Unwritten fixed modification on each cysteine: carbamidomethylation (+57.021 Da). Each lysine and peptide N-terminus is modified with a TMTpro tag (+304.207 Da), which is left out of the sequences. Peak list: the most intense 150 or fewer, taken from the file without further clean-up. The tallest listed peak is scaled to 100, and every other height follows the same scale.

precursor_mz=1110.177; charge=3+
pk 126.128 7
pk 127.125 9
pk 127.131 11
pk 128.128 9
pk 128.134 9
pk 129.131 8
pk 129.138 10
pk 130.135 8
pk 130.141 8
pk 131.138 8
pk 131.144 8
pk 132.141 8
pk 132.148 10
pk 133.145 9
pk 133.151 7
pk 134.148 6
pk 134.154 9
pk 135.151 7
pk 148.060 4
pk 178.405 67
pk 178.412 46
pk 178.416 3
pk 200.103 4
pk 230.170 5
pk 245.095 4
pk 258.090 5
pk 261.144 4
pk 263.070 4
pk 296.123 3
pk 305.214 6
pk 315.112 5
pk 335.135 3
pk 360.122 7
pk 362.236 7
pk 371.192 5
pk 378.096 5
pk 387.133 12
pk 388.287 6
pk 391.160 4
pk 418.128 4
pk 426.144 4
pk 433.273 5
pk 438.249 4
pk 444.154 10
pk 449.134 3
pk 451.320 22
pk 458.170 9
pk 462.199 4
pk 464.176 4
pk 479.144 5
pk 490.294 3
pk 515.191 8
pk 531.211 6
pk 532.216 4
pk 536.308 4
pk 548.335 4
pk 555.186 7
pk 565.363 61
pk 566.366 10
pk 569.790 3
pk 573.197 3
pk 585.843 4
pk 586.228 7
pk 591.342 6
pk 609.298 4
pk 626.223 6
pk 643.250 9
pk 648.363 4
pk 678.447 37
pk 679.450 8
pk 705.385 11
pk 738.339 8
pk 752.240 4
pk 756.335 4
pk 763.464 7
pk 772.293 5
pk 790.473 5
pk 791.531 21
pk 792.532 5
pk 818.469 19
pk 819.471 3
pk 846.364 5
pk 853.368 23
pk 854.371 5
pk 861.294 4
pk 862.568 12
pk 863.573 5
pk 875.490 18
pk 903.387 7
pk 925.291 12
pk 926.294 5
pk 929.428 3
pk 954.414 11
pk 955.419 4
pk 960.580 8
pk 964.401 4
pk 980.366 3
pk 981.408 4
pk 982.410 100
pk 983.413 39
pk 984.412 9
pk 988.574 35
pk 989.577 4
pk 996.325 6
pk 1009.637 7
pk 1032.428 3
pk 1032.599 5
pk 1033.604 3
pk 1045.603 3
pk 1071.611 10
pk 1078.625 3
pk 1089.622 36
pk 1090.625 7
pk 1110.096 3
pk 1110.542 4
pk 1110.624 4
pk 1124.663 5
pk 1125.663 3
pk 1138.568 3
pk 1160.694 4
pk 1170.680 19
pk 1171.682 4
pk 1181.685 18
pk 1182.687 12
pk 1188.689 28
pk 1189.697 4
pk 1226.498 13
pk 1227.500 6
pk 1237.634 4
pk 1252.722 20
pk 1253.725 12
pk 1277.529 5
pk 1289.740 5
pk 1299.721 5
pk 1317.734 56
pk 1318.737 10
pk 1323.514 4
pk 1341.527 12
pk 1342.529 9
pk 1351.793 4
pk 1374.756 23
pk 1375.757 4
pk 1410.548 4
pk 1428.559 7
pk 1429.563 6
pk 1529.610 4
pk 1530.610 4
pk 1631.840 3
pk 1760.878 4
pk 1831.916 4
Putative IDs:
* GSCEDEPM[Oxidation]DSTM[Oxidation]DDAVAGDFALINK [firm]
Modifications: oxidation on M8 and oxidation on M12
Share of listed intensity explained: 51%
Bond coverage: 19 of 24
Protein: Arginyl-tRNA--protein transferase 1 (ATE1, O95260)
Position in protein: 109-133
Species: Homo sapiens
Observed mass: 3327.509 Da
Fragment ions:
451.320 y(1)
565.363 y(2)
678.447 y(3)
791.531 y(4)
862.568 y(5)
1009.637 y(6)
1124.663 y(7)
1181.685 y(8)
591.342 y(8)²⁺
1252.722 y(9)
1351.793 y(10)
362.236 b(1)
609.298 b(3)
738.339 b(4)
853.368 b(5)
982.410 b(6)
1226.498 b(8)
1341.527 b(9)
1428.559 b(10)
1529.610 b(11)
548.335 y(2)-NH3
964.401 b(6)-H2O
1277.529 b(9)-CH4SO
1323.514 b(9)-H2O
1410.548 b(10)-H2O
954.414 a(6)
360.122 internal PM[Oxidation]D
378.096 internal M[Oxidation]DD
391.160 internal AGDF
449.134 internal M[Oxidation]DDA
479.144 internal TM[Oxidation]DD
305.214 tag ion
126.128 reporter
127.125 reporter
127.131 reporter
128.128 reporter
128.134 reporter
129.131 reporter
129.138 reporter
130.135 reporter
130.141 reporter
131.138 reporter
131.144 reporter
132.141 reporter
132.148 reporter
133.145 reporter
133.151 reporter
134.148 reporter
134.154 reporter
135.151 reporter
566.366 y(2) 13C
679.450 y(3) 13C
792.532 y(4) 13C
854.371 b(5) 13C
863.573 y(5) 13C
955.419 a(6) 13C
983.413 b(6) 13C
984.412 b(6) 13C2
1125.663 y(7) 13C
1182.687 y(8) 13C
1227.500 b(8) 13C
1253.725 y(9) 13C
1342.529 b(9) 13C
1429.563 b(10) 13C
1530.610 b(11) 13C

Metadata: Sample from Homo sapiens. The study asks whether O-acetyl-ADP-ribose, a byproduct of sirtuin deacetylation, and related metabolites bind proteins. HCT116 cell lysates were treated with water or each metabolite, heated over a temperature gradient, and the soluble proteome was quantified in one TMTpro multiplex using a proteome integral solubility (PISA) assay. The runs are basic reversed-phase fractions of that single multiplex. Sample conditions: strain: HCT116; material: cell lysate; extract: soluble fraction after 48-58 °C heat gradient; multiplexed treatments: water control, O-acetyl-ADP-ribose, ADP-ribose, nicotinamide, NAD, AMP (1 mM each). The enzyme used for digestion was trypsin. Instrument: Orbitrap Fusion Lumos, HCD.